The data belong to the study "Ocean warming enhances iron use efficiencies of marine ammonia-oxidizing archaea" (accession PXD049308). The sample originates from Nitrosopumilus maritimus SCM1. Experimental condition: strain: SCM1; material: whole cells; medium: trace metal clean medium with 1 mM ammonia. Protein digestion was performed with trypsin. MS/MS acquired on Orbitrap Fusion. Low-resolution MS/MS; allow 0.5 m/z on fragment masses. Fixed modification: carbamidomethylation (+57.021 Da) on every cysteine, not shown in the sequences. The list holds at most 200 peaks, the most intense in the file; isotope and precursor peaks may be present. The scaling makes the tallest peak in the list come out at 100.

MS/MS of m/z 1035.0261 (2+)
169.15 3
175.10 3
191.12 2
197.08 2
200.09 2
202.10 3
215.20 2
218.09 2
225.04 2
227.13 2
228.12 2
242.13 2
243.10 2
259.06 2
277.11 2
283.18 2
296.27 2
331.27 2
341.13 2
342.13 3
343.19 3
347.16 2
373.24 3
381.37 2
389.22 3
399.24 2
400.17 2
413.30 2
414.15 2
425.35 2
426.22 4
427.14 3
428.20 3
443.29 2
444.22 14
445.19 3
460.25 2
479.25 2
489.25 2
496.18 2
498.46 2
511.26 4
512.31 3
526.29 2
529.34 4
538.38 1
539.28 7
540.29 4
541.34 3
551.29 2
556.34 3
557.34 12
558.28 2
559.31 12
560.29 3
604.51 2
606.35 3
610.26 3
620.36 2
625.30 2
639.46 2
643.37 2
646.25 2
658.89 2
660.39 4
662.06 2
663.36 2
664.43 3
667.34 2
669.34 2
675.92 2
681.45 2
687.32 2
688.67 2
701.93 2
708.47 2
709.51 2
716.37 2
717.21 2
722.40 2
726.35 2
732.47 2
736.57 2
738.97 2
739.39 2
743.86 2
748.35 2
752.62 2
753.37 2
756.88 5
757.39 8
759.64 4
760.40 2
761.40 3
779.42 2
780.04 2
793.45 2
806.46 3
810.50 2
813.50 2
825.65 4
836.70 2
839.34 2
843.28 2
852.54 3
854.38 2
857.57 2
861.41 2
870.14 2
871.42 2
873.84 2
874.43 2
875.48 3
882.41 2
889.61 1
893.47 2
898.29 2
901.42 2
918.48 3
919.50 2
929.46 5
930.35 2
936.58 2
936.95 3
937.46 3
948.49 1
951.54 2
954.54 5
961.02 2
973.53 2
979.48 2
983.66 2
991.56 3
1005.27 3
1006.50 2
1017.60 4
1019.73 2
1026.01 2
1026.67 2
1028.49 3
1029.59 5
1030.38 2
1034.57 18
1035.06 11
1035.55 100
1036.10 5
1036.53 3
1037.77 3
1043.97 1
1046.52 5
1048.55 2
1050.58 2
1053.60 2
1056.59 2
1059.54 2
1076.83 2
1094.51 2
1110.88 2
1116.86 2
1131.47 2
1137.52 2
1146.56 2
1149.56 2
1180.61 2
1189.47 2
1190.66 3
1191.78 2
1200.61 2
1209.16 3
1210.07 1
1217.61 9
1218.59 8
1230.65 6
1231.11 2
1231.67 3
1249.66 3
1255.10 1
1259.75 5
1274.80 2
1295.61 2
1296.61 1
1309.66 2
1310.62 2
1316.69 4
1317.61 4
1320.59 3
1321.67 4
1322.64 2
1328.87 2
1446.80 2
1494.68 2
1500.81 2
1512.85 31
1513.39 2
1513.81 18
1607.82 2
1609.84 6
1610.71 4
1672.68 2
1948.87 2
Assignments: 215.20 is a2, 218.09 is y2, 426.22 is b4-18, 444.22 is b4, 529.34 is a5, 539.28 is b5-18, 557.34 is b5, 558.28 is b5 iso1, 559.31 is y5, 560.29 is y5 iso1, 643.37 is y6-17, 660.39 is y6, 753.37 is b7, 756.88 is y15^2, 761.40 is y7, 852.54 is b8, 874.43 is y8, 1028.49 is y10-18, 1029.59 is y10-17, 1046.52 is y10, 1200.61 is y12-17, 1217.61 is y12, 1218.59 is y12 iso1, 1316.69 is y13, 1512.85 is y15
Plausible peptides:
1. EISNIPVVGNGDITTPEDAK | confident, 99%
Formula: C88H145N23O34; Calculated monoisotopic mass: 2068.0324 Da; Precursor mass error: +2.5 ppm; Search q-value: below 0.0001; Order not shown by the fragments: E1-N4, P6-V7, G9-N10, G11-D12, P16-D18, A19-K20